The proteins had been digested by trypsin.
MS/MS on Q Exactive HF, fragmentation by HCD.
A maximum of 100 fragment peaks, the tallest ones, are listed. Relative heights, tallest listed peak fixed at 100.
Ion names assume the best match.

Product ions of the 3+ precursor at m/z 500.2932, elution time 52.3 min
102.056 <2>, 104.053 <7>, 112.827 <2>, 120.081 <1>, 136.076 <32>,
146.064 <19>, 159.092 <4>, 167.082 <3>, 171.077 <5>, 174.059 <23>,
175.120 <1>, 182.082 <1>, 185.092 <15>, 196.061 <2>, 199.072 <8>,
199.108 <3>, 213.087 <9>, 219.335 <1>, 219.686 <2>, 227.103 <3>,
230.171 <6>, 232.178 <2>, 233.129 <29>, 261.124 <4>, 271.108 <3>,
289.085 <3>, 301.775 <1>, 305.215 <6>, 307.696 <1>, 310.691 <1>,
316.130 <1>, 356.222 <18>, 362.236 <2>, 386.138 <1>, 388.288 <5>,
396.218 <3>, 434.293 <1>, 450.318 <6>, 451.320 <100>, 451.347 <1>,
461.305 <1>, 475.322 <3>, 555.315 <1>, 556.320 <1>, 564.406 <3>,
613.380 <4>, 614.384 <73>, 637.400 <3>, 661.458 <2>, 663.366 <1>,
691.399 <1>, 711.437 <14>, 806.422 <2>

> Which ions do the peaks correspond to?
451.320 is y_1 +K[TMTpro], 564.406 is y_2 +L, 362.236 is b_1 +[TMTpro]-G, 475.322 is b_2 +I, 691.399 is b_4 +TD, 806.422 is b_5 +D, 434.293 is y_1-17, 102.056 is imm. E, 305.215 is whole tag

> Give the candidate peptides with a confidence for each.
[TMTpro]-GITDDELK[TMTpro]
Confidence in the match: almost certain, 99%